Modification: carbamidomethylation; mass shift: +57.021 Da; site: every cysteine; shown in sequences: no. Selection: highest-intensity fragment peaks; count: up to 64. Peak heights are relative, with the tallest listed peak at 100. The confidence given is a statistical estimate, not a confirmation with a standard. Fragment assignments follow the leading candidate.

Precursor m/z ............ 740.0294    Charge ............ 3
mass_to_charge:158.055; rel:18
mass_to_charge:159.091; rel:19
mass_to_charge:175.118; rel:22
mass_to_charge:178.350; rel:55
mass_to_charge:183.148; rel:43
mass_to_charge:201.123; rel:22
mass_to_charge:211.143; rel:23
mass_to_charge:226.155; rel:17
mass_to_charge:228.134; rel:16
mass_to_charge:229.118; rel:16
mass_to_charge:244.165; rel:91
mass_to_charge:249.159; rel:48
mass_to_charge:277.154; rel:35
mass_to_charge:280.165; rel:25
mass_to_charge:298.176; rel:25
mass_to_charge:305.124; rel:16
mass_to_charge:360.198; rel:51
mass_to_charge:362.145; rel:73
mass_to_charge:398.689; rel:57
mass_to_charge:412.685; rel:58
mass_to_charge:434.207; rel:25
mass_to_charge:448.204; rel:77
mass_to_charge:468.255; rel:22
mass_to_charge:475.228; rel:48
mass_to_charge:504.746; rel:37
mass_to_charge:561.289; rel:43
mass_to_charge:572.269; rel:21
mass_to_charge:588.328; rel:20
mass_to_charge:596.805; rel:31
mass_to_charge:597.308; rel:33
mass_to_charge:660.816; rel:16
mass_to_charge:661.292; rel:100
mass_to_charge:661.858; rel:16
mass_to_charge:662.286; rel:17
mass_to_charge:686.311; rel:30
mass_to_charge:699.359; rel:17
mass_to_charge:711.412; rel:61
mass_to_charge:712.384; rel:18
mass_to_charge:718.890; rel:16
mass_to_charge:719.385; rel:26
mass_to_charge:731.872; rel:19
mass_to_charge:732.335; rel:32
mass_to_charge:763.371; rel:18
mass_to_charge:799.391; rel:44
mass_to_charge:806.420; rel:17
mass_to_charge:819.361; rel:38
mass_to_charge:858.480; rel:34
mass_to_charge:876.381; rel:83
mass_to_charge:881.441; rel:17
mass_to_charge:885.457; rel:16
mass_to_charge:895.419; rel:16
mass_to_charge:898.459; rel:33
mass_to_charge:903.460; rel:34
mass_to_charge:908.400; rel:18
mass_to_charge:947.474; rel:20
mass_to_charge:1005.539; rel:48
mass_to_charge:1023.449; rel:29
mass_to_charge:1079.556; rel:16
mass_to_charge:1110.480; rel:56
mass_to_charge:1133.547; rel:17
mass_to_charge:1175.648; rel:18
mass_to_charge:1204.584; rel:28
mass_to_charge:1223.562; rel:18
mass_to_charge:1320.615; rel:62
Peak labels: 175.118: y1 +R; 360.198: y3 +GQ; 475.228: y4 +D; 661.292: y6 +GE; 732.335: y7 +A; 819.361: y8 +S; 876.381: y9 +G; 1023.449: y10 +F; 1110.480: y11 +S; 1223.562: y12 +I; 1320.615: y13 +P; 660.816: y13^2+; 572.269: b7; 686.311: b8 +N; 799.391: b9 +I; 898.459: b10 +V; 881.441: b10-NH3; 228.134: internal AGV; 280.165: internal PIS-H2O; 298.176: internal PIS
Top candidate: AADSAGVNIVPISFGSAGEDGQR
Confidence in the match: 99%
Lower-ranked matches: none found
Molecular formula: C93H148N28O35
Monoisotopic mass: 2217.0662 Da
Precursor mass error: +0.1 ppm
Backbone bonds with an ion: 14 of 22
Measured neutral mass: 2217.066 Da

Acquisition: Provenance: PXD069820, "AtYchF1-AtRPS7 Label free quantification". Sample species: Arabidopsis thaliana. Total protein from 11-day-old whole seedlings, chloroform-methanol precipitation, urea lysis, DTT/iodoacetamide, overnight tryptic digestion, C18 desalting; label-free LC-MS/MS on an Orbitrap Fusion Lumos. Recorded for this sample: material: whole seedlings; time: 11 days old. Proteolysis was carried out with trypsin. Recorded with HCD fragmentation (instrument: Orbitrap Fusion Lumos).